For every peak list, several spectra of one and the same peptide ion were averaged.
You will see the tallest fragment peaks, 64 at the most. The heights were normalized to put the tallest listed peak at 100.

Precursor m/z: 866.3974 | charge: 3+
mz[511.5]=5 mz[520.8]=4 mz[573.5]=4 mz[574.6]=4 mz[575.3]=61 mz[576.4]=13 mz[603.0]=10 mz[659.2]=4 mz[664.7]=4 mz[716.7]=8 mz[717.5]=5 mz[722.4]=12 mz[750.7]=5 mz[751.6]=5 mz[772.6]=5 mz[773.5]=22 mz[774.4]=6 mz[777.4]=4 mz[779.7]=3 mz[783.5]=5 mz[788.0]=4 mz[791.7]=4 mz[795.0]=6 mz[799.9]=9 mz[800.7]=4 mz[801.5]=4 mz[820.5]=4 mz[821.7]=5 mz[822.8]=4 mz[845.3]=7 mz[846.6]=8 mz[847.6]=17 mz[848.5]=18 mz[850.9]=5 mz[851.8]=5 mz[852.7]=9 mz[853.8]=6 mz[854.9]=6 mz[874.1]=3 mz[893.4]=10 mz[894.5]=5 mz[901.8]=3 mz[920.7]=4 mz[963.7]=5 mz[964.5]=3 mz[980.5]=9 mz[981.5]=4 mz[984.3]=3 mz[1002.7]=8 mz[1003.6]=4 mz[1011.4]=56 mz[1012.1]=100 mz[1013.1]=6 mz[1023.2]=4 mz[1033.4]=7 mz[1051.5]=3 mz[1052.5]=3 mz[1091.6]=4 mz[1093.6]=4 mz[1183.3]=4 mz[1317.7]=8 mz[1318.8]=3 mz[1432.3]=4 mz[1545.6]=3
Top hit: [+42.0106]-M[+15.9949]ISRSY[+79.9663]TNLLDLASGN[+0.9840]FPVM[+15.9949]GR - moderate, 75%; alternatively [+42.0106]-M[+15.9949]ISRS[+79.9663]YTNLLDLASGN[+0.9840]FPVM[+15.9949]GR - very low, 5%; alternatively [+42.0106]-M[+15.9949]IS[+79.9663]RSYTNLLDLASGN[+0.9840]FPVM[+15.9949]GR - very low, 5%; alternatively another sequence or form - very low, 15%
Protein match: Probable alpha,alpha-trehalose-phosphate synthase [UDP-forming] 7 (TPS7, Q9LMI0); Position in protein: 1-22; Organism: Arabidopsis thaliana
Peak identities for the leading candidate: 575.3 y5; 576.4 y5 isotope; 603.0 b9^2+; 716.7 b11^2+; 722.4 y6; 773.5 b12^2+; 799.9 b13-H2O^2+; 848.5 a6; 852.7 b14^2+ or y16-H2O^2+; 1012.1 b17^2+; 1091.6 b8; 1317.7 b10; 1318.8 b10 isotope; 1545.6 b12

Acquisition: The analysed material came from Arabidopsis thaliana. Fragmentation: CID. Fragment masses are of low resolution, good to about 0.5 m/z.